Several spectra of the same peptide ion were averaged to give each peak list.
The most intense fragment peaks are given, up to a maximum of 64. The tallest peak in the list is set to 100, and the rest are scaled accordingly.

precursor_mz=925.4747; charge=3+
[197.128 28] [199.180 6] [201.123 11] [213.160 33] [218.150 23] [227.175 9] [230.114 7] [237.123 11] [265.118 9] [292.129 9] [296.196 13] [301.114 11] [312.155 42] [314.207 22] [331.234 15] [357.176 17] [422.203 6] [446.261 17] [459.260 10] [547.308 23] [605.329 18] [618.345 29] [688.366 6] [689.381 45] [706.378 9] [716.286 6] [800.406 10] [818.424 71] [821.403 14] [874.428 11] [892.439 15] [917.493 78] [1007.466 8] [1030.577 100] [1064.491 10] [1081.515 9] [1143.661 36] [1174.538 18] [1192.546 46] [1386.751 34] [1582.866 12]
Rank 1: LVTYQTDAN[Deamidated]GQPVN[Deamidated]QILVEAATDIAK (prob. 0.99)
PTMs: deamidation on N9 and deamidation on N14
Calculated monoisotopic mass: 2773.4022 Da
Share of listed intensity explained: 97%
Cleavages seen: 20 of 25
Protein's organism: Escherichia coli
Order not shown by the fragments: L1-V2, Y4-Q5, P12-V13, N14-Q15, A25-K26
Fragment annotation:
y2 218.150
y3 331.234
y4 446.261
y5 547.308
y6 618.345
y7 689.381
y8 818.424
y9 917.493
y10 1030.577
y11 1143.661
y13 1386.751
y15 1582.866
b2 213.160
b3 314.207
b5 605.329
b6 706.378
b7 821.403
b8 892.439
b9 1007.466
b10 1064.491
b11 1192.546
y2-NH3 201.123
y8-H2O 800.406
b3-H2O 296.196
b6-H2O 688.366
b8-H2O 874.428
b11-H2O 1174.538
PV internal 197.128
IL-CO internal 199.180
IL internal 227.175
QT internal 230.114
TY-CO internal 237.123
TY internal 265.118
YQ internal 292.129
N[Deamidated]GQ internal 301.114
PVN[Deamidated] internal 312.155
N[Deamidated]QI internal 357.176

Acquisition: The analysed material came from Escherichia coli. The spectra were recorded with HCD fragmentation.